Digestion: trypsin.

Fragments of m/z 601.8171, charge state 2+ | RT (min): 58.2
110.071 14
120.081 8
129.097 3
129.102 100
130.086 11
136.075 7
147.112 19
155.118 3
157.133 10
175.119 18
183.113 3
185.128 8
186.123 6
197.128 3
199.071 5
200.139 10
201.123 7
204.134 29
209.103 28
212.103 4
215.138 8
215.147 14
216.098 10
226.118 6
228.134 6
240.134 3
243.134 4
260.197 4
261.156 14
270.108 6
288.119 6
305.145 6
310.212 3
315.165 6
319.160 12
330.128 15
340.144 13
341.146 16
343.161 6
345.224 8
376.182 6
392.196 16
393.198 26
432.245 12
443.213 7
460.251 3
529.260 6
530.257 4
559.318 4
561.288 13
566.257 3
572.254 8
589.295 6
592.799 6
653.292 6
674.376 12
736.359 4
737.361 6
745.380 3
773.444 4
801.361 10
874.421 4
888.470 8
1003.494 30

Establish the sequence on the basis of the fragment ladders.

The 2+ precursor ion, m/z 601.8171, has neutral mass 1201.620 Da.

y ladder from the C-terminus, baseline water + proton = 19.018:
y1 147.112: +128.094 = K
y2 204.134: +57.022 = G
y3 319.160: +115.026 = D
y4 432.245: +113.085 = L/I
y5 561.288: +129.043 = E
y6 674.376: +113.088 = L/I
y7 773.444: +99.068 = V
y8 888.470: +115.026 = D
y9 1003.494: +115.024 = D
MH+ - last y ion: 199.13 = a gap that fits A + K (order open)

b-ion ladder, read starting at the N-terminus, from a single proton (1.007):
b2 200.139: +199.132 = a gap that fits A + K (order open)
b3 315.165: +115.026 = D
b5 529.260: +214.095 = a gap that fits D + V (order open)

Result: [199.132]DDVLELDGK, incomplete where a mass is shown. L = Leu or Ile.

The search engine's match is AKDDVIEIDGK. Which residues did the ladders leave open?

AK weighs 199.132, for the gap of 199.132.
Calculated mass 1201.619 Da; observed 1201.620 Da.

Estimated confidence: 99%
Peak labels: y1-H2O = 129.102, y1-NH3 = 130.086, y1 = 147.112, b2-NH3 = 183.113, y2-H2O = 186.123, b2 = 200.139, y2 = 204.134, b3 = 315.165, y3 = 319.160, DDV internal = 330.128, y4 = 432.245, DDVI internal = 443.213, b5 = 529.260, y5 = 561.288, y6 = 674.376, y7 = 773.444, y8 = 888.470, y9 = 1003.494